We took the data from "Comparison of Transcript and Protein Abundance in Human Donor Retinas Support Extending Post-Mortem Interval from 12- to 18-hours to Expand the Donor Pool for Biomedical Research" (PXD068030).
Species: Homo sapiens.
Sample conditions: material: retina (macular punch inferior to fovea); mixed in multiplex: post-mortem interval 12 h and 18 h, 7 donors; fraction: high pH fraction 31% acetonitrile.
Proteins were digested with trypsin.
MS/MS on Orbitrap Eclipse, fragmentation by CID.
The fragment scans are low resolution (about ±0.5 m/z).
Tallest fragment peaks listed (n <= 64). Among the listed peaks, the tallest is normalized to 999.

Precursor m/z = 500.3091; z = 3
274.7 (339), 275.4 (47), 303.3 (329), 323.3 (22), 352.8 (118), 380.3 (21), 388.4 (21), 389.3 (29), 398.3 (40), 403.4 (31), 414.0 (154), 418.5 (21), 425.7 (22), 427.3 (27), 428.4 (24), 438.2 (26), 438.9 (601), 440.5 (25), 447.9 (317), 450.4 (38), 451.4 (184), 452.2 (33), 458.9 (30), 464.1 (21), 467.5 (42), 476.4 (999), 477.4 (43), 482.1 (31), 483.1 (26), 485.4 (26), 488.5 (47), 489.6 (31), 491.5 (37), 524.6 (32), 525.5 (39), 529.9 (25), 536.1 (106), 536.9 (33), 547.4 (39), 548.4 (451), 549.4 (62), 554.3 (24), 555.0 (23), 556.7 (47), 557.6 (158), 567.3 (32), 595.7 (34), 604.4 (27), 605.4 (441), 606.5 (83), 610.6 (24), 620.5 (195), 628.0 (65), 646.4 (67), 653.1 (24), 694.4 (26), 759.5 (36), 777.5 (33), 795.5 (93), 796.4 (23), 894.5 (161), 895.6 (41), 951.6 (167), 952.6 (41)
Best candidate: [+304.2071]-FEITVGPK[+304.2071]
Confidence in the match: 99%
Mods: a TMTpro tag on the N-terminus and a TMTpro tag on K8; Elemental formula: C58[13C]14H117N11[15N]4O18; Protein match: AP-3 complex subunit mu-2 (AP3M2, P53677); Protein's organism: Homo sapiens; Order not fixed by the main ion series: F1-I3
Fragment ions:
mz,ion
274.7,y2^2
303.3,y3^2
352.8,y4^2
403.4,y5^2
438.9,b5-H2O^2
447.9,b5^2
451.4,y1
476.4,b6^2
548.4,y2
549.4,y2+i
605.4,y3
606.5,y3+i
694.4,b3
777.5,b4-H2O
795.5,b4
796.4,b4+i
894.5,b5
895.6,b5+i
951.6,b6
952.6,b6+i